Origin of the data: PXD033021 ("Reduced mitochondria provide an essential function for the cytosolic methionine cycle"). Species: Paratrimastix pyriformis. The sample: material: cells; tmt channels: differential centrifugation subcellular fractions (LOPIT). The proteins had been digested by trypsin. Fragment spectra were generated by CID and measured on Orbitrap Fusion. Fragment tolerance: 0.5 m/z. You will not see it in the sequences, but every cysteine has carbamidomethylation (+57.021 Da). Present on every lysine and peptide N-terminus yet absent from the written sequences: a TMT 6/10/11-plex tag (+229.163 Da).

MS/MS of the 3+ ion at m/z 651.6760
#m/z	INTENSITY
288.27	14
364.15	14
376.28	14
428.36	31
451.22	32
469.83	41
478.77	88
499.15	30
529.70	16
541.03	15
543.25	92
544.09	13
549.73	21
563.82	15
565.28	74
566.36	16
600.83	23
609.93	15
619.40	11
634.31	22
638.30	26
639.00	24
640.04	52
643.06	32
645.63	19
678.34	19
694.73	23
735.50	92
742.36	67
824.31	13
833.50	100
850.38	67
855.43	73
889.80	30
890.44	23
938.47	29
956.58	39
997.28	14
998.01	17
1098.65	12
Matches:
  YWYLTFDGLNYLR (99%)
Calculated mass: 1952.0035 Da | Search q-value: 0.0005 | Protein match: 40S ribosomal protein S10 (PAPYR_6032, A0ABQ8UG20) | Protein positions: 136-148 | Precursor neutral mass: 1952.006 Da | Order not shown by the fragments: Y1-Y3
Peak annotations: 288.27 is y2; 451.22 is y3; 565.28 is y4; 678.34 is y5; 735.50 is y6; 850.38 is y7; 499.15 is y8++; 1098.65 is y9; 549.73 is y9++; 742.36 is b3; 855.43 is b4; 428.36 is b4++; 956.58 is b5; 609.93 is b7++; 638.30 is b8++; 694.73 is b9++; 833.50 is b11++; 889.80 is b12++; 938.47 is b5-H2O; 543.25 is b6-H2O++; 600.83 is b7-H2O++; 824.31 is b11-H2O++; 645.63 is parent-H2O+++; 566.36 is y4 M+1